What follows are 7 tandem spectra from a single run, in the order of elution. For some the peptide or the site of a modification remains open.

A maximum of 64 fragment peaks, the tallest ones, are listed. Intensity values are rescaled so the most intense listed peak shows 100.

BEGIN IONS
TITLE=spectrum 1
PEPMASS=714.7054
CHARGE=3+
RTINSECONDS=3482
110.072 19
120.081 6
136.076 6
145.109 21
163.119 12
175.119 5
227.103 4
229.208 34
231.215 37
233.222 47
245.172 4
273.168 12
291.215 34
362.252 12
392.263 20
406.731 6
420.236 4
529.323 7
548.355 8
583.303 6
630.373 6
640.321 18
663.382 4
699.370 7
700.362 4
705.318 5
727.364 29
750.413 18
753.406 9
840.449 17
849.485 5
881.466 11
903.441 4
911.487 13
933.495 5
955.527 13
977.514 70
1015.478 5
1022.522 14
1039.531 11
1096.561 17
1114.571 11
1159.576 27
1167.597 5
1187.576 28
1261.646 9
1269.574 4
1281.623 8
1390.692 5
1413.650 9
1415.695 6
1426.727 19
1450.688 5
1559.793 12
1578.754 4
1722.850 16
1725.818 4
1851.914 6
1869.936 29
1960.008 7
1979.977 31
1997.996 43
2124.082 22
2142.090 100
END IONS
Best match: (itraq4)-QFYGIQFHPEVTHTK(itraq4) with a sodium ion in place of a proton (+21.982 Da) (unlocalised)
Estimated probability: 90%
Annotation:
mz,ion
110.07,Imm-H
120.08,Imm-F
136.08,Imm-Y
145.11,tag ion
245.17,a1
273.17,b1
291.22,y1
392.26,y2
420.24,b2
529.32,y3
583.30,b3
630.37,y4
640.32,b4
753.41,b5
881.47,b6
977.51,y7
1096.56,y8-H2O
1114.57,y8
1261.65,y9
1559.79,y12
1722.85,y13
1851.91,b14
1869.94,y14
2142.09,p

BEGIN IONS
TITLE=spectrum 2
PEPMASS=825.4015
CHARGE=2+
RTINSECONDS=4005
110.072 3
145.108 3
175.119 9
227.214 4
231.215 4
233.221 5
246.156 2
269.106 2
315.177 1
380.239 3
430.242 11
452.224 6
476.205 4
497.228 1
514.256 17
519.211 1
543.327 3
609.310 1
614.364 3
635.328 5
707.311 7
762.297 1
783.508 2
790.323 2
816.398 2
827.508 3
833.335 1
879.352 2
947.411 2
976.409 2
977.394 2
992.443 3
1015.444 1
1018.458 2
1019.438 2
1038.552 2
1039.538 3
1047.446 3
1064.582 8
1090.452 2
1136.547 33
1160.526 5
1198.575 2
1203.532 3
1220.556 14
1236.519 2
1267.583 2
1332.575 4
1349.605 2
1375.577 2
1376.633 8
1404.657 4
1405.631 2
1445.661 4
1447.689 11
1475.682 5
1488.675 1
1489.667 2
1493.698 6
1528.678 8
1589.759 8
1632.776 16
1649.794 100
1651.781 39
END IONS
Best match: (itraq4)-IGDLAWAAGDMHAR plus a sodium ion in place of a proton (+21.982 Da), site not determined
Estimated probability: 90%
Annotation:
mz,ion
110.07,Imm-H
145.11,tag ion
175.12,y1
246.16,y2
430.24,b3
497.23,y4-NH3
514.26,y4
543.33,b4
614.36,b5
762.30,y7-NH3
816.40,p-H2O^2
833.34,y8-NH3
1090.45,y10-NH3
1136.55,b10
1203.53,y11-NH3
1220.56,y11
1267.58,b11
1375.58,y13-NH3
1404.66,b12
1447.69,a13
1475.68,b13
1649.79,p

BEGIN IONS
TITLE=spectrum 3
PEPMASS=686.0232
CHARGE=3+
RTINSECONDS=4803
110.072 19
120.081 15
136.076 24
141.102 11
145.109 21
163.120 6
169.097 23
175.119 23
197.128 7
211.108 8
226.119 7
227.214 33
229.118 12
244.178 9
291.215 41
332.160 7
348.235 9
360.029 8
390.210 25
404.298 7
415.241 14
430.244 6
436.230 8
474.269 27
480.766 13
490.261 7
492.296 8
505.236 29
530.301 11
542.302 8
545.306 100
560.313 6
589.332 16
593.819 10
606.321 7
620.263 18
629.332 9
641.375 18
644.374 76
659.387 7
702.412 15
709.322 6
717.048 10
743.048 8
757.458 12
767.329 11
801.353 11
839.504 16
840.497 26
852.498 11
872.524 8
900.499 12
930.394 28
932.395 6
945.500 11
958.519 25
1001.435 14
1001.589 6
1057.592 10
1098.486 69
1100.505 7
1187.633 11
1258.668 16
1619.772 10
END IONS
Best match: (itraq4)-VTEAVITVPAYFN(deam)DSQR selected as M+1
Estimated probability: 90%
Annotation:
mz,ion
120.08,Imm-F
136.08,Imm-Y
141.10,PA-CO internal
145.11,tag ion
169.10,PA internal
175.12,y1
197.13,VP internal
244.18,b1
332.16,PAY internal
390.21,y3
474.27,b3
505.24,y4
545.31,b4
620.26,y5
644.37,b5
757.46,b6
767.33,y6
840.50,b7-H2O
930.39,y7
1001.44,y8
1098.49,y9

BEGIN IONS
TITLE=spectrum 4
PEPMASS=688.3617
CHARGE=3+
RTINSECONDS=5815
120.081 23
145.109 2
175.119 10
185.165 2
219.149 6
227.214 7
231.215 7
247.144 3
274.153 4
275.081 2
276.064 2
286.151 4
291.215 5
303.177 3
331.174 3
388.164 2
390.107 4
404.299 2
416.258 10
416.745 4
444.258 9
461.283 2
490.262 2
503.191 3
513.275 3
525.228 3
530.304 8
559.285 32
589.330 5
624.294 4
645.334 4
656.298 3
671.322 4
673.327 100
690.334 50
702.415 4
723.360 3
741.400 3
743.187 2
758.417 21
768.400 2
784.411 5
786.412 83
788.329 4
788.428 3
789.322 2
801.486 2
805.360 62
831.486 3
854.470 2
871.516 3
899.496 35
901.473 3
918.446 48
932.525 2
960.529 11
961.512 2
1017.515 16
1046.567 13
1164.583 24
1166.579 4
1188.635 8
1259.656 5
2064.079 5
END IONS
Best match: (itraq4)-EGLDNLIFVIN(deam)C(cam)NLQR
Estimated probability: 99%
Annotation:
mz,ion
120.08,Imm-F
145.11,tag ion
175.12,y1
219.15,FV-CO internal
247.14,FV internal
274.15,b1
275.08,C(cam)N internal
276.06,N(deam)C(cam) internal
286.15,y2-NH3
303.18,y2
331.17,b2
388.16,C(cam)NL internal
390.11,N(deam)C(cam)N internal
416.26,y3
444.26,b3
503.19,IN(deam)C(cam)N internal
513.28,y4-NH3
530.30,y4
559.29,b4
645.33,a5
656.30,b5-NH3
673.33,b5
690.33,y5
758.42,a6
768.40,b6-H2O
786.41,b6
788.33,y6-NH3
805.36,y6
899.50,b7
918.45,y7
1017.52,y8
1046.57,b8
1164.58,y9

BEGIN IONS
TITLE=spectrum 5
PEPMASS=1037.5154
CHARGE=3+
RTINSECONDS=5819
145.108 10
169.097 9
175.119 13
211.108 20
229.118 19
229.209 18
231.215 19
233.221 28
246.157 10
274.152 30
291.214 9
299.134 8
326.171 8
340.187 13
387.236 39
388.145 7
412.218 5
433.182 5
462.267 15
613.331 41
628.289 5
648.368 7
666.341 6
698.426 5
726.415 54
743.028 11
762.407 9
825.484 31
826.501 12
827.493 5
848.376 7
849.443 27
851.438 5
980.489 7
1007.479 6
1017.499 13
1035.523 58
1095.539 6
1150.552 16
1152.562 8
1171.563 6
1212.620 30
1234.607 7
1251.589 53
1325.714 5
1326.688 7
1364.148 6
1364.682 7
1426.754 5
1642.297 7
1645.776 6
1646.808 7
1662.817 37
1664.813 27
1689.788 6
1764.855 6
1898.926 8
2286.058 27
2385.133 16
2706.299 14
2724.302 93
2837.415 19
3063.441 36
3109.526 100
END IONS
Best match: none found

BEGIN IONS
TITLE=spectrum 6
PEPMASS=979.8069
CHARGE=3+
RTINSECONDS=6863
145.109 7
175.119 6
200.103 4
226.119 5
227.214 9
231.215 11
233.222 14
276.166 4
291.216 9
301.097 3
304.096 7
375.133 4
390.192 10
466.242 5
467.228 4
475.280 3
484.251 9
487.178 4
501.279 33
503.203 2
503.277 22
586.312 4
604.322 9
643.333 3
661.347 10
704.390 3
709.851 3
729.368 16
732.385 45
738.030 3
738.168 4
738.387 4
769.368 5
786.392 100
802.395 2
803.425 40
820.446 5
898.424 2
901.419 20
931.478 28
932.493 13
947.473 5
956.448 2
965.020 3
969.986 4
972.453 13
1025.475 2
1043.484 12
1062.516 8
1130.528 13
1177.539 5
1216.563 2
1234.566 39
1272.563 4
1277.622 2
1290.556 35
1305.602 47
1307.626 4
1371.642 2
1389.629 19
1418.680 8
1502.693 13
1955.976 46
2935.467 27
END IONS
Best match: (itraq4)-NMITGAAQM(ox)DGAILVC(cam)SAADGPMPQTR selected as M+1
Estimated probability: 90%
Annotation:
mz,ion
145.11,tag ion
175.12,y1
200.10,AQ internal
226.12,PQ internal
276.17,y2
390.19,b2
475.28,a3
484.25,y4-NH3
501.28,y4
503.28,b3
586.31,b4-H2O
604.32,b4
643.33,b5-H2O
661.35,b5
704.39,a6
729.37,y6
732.39,b6
769.37,y7-NH3
786.39,y7
803.43,b7
901.42,y8
931.48,b8
972.45,y9
1025.48,y10-H2O
1043.48,y10
1130.53,y11
1290.56,y12
1389.63,y13
1502.69,y14

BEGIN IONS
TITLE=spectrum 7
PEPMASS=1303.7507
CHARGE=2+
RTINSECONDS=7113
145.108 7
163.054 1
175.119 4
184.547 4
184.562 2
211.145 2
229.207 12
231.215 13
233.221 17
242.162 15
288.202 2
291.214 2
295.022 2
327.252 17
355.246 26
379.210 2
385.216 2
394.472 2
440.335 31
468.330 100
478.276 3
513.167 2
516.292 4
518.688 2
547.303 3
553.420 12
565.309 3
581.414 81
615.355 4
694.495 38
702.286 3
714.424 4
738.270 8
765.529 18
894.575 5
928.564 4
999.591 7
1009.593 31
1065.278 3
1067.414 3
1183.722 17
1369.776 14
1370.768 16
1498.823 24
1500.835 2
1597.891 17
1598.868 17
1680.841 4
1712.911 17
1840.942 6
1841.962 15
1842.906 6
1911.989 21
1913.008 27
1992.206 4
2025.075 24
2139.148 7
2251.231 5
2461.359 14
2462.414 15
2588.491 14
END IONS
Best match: (itraq4)-PLLIIAEDVEGEALATLVVNNIR
Estimated probability: 99%
Annotation:
mz,ion
145.11,tag ion
175.12,y1
242.16,b1
288.20,y2
327.25,a2
355.25,b2
385.22,y3-NH3
440.34,a3
468.33,b3
516.29,y4
553.42,a4
581.41,b4
615.36,y5
694.50,b5
714.42,y6
765.53,b6
894.58,b7
928.56,y8
999.59,y9
1009.59,b8
1183.72,y11
1369.78,y13
1370.77,y13+i
1498.82,y14
1597.89,y15
1712.91,y16
1841.96,y17
1913.01,y18
2139.15,y20

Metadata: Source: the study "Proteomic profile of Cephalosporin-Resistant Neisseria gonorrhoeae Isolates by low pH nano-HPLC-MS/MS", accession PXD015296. Derived from Neisseria gonorrhoeae. Recorded for this sample: material: cells; medium: GC agar; time: 20 h growth; extract: whole-cell lysate, tryptic peptides; itraq channels: reference strain ATCC 49226 (114) and three cephalosporin-resistant clinical isolates (115, 116, 117). For digestion, trypsin was used. These spectra were measured on Q Exactive.